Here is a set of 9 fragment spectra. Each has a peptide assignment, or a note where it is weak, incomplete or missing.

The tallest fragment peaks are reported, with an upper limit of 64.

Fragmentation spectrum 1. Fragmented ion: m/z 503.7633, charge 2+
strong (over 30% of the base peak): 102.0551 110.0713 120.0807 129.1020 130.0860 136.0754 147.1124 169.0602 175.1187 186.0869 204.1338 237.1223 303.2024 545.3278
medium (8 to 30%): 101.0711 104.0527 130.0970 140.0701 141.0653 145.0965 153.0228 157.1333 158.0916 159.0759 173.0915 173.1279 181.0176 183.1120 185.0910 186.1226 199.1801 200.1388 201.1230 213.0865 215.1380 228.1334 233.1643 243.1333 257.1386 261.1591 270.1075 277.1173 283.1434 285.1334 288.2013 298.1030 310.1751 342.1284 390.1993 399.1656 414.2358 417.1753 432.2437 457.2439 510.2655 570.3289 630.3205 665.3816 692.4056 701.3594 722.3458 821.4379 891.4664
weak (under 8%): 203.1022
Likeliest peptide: ANEFIEVGK
Estimated probability: 0.99
Identified fragments:
Imm-E 102.0551
Imm-F 120.0807
y(1)-H2O+ 129.1020
y(1)-NH3+ 130.0860
y(1)+ 147.1124
a(2)+ 158.0916
b(2)-NH3+ 169.0602
b(2)+ 186.0869
y(2)-H2O+ 186.1226
y(2)+ 204.1338
b(3)-NH3+ 298.1030
y(3)+ 303.2024
int(EFI) 390.1993
y(4)-H2O+ 414.2358
y(4)+ 432.2437
y(5)+ 545.3278
y(7)+ 821.4379

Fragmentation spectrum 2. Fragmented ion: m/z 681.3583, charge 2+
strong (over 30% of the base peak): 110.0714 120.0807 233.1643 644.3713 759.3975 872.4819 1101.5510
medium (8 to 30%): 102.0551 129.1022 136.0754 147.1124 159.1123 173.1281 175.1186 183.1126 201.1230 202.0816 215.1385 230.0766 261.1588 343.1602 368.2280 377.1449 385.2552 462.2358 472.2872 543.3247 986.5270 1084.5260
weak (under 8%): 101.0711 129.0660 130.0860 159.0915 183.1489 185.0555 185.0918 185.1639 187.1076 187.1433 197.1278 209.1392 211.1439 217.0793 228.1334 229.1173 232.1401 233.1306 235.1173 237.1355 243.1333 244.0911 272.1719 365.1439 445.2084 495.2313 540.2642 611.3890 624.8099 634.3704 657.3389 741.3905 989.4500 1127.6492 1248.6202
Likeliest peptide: LFN(deam)NLDTASPLR
Estimated probability: 0.98
Identified fragments:
Imm-F 120.0807
y(1)+ 175.1186
int(PL-CO) 183.1489
int(SP) 185.0918
int(LD-CO) 201.1230
int(N(deam)N-CO) 202.0816
int(PL) 211.1439
int(DT) 217.0793
int(NL) 228.1334
int(LD) 229.1173
int(N(deam)N) 230.0766
a(2)+ 233.1643
b(2)+ 261.1588
int(N(deam)NL) 343.1602
y(3)-NH3+ 368.2280
int(FN(deam)N) 377.1449
y(3)+ 385.2552
y(4)+ 472.2872
y(5)+ 543.3247
y(11)++ 624.8099
y(6)+ 644.3713
y(7)-H2O+ 741.3905
y(7)+ 759.3975
y(8)+ 872.4819
y(9)+ 986.5270
y(10)-NH3+ 1084.5260
y(10)+ 1101.5510
y(11)+ 1248.6202

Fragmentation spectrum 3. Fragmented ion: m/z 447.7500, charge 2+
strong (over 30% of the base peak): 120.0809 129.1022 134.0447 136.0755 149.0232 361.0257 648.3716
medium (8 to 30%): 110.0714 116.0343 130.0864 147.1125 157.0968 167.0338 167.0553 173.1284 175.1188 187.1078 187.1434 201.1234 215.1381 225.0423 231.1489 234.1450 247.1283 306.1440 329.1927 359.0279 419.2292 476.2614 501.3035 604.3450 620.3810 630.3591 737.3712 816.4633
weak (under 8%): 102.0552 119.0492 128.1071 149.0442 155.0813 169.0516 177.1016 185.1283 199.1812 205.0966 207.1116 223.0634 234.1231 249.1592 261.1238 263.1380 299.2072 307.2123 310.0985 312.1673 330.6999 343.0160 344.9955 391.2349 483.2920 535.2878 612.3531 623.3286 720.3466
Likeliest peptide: KTITGFLD
Estimated probability: 0.50
Next best: something else (prob. 0.50)
Identified fragments:
y(1)-H2O+ 116.0343
Imm-F 120.0809
y(1)+ 134.0447
y(2)+ 247.1283
int(TGF) 306.1440
int(ITGF) 419.2292
b(5)-H2O+ 483.2920
b(5)+ 501.3035
a(6)+ 620.3810
b(6)-H2O+ 630.3591
b(6)+ 648.3716

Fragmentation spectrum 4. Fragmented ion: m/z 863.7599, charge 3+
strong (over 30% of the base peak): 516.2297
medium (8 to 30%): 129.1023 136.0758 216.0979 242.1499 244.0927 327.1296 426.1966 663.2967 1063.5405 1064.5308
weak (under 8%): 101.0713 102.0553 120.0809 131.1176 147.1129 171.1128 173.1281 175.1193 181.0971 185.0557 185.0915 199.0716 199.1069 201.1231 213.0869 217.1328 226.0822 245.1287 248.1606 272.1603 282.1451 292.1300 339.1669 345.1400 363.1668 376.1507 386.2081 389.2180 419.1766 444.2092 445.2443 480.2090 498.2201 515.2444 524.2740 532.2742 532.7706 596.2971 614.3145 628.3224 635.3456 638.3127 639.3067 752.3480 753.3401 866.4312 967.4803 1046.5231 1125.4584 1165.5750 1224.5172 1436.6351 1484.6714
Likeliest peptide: NETVAVKPAANAEETPTLN(deam)NFETK
Estimated probability: 0.65
Next best: NETVAVKPAANAEETPTLNN(deam)FETK (prob. 0.30)
Too few site-determining ions to place the modification firmly.
Identified fragments for the leading candidate:
Imm-E 102.0553
Imm-F 120.0809
y(1)-H2O+ 129.1023
y(1)+ 147.1129
a(2)+ 216.0979
b(2)-H2O+ 226.0822
b(2)+ 244.0927
y(2)+ 248.1606
int(TVA) 272.1603
b(3)-H2O+ 327.1296
b(3)+ 345.1400
b(4)-H2O+ 426.1966
b(4)+ 444.2092
b(5)-NH3+ 498.2201
b(5)+ 515.2444
y(4)+ 524.2740
y(9)++ 532.7706
b(6)-H2O+ 596.2971
b(6)+ 614.3145
y(5)+ 638.3127
y(11)-NH3++ 639.3067
y(6)+ 753.3401
y(7)+ 866.4312
y(8)+ 967.4803
y(9)-H2O+ 1046.5231
y(9)+ 1064.5308
y(10)+ 1165.5750

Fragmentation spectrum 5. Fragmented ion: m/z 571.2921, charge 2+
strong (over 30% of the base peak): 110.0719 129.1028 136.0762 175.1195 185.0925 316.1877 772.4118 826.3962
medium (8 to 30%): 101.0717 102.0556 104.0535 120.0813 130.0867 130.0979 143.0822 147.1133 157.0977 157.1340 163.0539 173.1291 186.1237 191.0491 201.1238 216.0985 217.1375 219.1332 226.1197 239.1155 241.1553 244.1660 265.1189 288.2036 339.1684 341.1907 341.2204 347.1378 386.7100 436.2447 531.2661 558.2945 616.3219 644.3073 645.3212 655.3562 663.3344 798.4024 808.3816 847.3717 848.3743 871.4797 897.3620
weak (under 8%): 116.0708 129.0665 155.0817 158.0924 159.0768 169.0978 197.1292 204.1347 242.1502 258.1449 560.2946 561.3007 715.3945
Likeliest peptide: QLNMPPTGQR
Estimated probability: 0.65
Next best: something else (prob. 0.35)
Identified fragments:
a(1)+ 101.0717
Imm-M 104.0535
y(1)-NH3+ 158.0924
y(1)+ 175.1195
b(2)+ 242.1502
b(3)-NH3+ 339.1684
y(5)+ 558.2945
y(6)+ 655.3562
b(6)-H2O+ 663.3344

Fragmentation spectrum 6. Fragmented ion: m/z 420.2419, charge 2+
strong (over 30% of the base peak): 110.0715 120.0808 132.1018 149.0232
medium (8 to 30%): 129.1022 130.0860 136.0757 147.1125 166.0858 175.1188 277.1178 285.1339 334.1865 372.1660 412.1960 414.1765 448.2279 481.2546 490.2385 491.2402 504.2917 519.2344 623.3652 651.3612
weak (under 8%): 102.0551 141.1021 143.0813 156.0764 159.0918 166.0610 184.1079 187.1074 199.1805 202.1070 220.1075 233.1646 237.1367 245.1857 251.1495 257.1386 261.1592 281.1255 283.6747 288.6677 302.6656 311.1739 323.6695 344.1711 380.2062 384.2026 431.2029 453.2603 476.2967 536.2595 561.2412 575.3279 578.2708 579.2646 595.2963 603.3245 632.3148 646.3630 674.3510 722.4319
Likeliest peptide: NPVHFLL
Estimated probability: 0.30
Next best: something else (prob. 0.70)
Identified fragments:
Imm-H 110.0715
Imm-F 120.0808
y(1)+ 132.1018
a(2)+ 184.1079
y(2)+ 245.1857
b(3)+ 311.1739
int(PVH) 334.1865
int(VHF) 384.2026
b(4)-NH3+ 431.2029
b(4)+ 448.2279
int(PVHF) 481.2546
b(5)-NH3+ 578.2708
b(5)+ 595.2963

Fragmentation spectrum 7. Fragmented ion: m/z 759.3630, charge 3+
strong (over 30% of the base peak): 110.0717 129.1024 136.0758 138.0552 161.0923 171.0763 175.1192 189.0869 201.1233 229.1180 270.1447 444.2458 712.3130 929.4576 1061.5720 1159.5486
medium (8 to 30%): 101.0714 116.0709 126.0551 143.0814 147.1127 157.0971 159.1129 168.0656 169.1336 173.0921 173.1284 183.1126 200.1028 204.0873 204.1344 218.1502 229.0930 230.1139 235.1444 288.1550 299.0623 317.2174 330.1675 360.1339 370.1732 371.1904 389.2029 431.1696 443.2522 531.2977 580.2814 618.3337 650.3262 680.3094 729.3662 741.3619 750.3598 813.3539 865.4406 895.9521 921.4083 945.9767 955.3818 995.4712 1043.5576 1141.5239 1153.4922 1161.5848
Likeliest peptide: TSVTANNMAQVPVSKHS(ph)PEAK
Estimated probability: 0.90
Next best: TSVTANNMAQVPVS(ph)KHSPEAK (prob. 0.05)
Too few site-determining ions to place the modification firmly.
Identified fragments for the leading candidate:
Imm-Q 101.0714
Imm-H 110.0717
y(1)-H2O+ 129.1024
y(1)+ 147.1127
a(2)+ 161.0923
b(2)-H2O+ 171.0763
int(TA) 173.0921
b(2)+ 189.0869
int(AQ) 200.1028
y(2)-NH3+ 201.1233
y(2)+ 218.1502
int(NN) 229.0930
b(3)-H2O+ 270.1447
b(3)+ 288.1550
y(3)-NH3+ 330.1675
int(NNM) 360.1339
b(4)-H2O+ 371.1904
b(4)+ 389.2029
int(ANNM) 431.1696
y(4)+ 444.2458
y(10)++ 580.2814
y(6)-H3PO4+ 650.3262
y(13)++ 729.3662
y(18)-H3PO4++ 945.9767
y(10)-H3PO4+ 1061.5720
y(10)+ 1159.5486

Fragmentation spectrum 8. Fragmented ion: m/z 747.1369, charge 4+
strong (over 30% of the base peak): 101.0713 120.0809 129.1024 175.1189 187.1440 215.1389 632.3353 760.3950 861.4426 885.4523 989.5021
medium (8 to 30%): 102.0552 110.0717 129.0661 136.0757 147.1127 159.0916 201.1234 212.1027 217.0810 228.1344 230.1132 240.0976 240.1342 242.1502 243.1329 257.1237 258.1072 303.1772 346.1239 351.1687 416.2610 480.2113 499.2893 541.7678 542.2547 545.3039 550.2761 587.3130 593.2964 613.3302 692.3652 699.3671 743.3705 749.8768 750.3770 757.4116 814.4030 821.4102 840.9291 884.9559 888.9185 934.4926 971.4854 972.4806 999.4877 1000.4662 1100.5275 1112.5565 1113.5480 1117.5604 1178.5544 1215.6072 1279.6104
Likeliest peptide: KQLEAENADLKQELSAVQQTQSELQR isolated at M+1
Estimated probability: 0.55
Next best: KQLEAEN(deam)ADLKQELSAVQQTQSELQR (prob. 0.35)
Identified fragments for the leading candidate:
Imm-Q 101.0713
Imm-E 102.0552
b(2)-H2O++ 120.0809
y(1)+ 175.1189
int(LS) 201.1234
int(QT-H2O) 212.1027
int(LE-CO) 215.1389
int(SE) 217.0810
int(VQ) 228.1344
int(QT) 230.1132
int(QE-H2O) 240.0976
b(2)-NH3+ 240.1342
int(QL) 242.1502
int(LE) 243.1329
int(QQ) 257.1237
int(QE) 258.1072
y(2)+ 303.1772
y(3)+ 416.2610
b(4)+ 499.2893
y(4)+ 545.3039
y(9)-H2O++ 550.2761
y(5)+ 632.3353
b(6)+ 699.3671
y(6)-NH3+ 743.3705
y(6)+ 760.3950
b(15)-NH3++ 840.9291
y(7)+ 861.4426
b(16)++ 884.9559
b(16)++ isotope 885.4523
b(17)++ 934.4926
y(8)-H2O+ 971.4854
y(8)-NH3+ 972.4806
y(8)+ 989.5021
y(9)-NH3+ 1100.5275
b(10)+ 1112.5565
y(9)+ 1117.5604

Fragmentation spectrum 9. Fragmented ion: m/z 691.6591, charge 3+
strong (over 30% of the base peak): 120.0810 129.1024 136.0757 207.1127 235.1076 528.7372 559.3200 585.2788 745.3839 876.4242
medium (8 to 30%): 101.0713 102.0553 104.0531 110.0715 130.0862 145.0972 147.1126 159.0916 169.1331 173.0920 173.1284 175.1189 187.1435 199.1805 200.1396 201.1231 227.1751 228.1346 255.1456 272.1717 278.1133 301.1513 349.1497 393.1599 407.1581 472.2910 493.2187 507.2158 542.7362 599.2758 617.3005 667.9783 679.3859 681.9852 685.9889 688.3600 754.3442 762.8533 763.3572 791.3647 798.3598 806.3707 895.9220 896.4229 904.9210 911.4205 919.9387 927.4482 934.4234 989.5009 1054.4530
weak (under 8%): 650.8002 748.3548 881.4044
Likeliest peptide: AYNLSPELSALMGESSLPR with a calcium ion in place of two protons (+37.947 Da); the site is not settled
Estimated probability: 0.90
Identified fragments:
Imm-E 102.0553
Imm-M 104.0531
Imm-Y 136.0757
int(LS-CO) 173.1284
y(1)+ 175.1189
int(LS) 201.1231
a(2)+ 207.1127
y(4)-NH3++ 228.1346
b(2)+ 235.1076
y(2)-NH3+ 255.1456
y(2)+ 272.1717
int(YN) 278.1133
b(3)+ 349.1497
y(4)+ 472.2910
y(5)+ 559.3200
y(18)+++ 667.9783
precursor-NH3+++ 685.9889
y(6)+ 688.3600
y(7)+ 745.3839
y(14)-NH3++ 754.3442
y(14)++ 762.8533
y(14)++ isotope 763.3572
y(15)++ 806.3707
y(8)+ 876.4242
y(17)-NH3++ 911.4205
y(17)++ 919.9387
y(9)+ 989.5009

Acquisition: Sample source (organism): Drosophila melanogaster. Enzyme used for proteolysis: trypsin. Acquired on Q Exactive with HCD.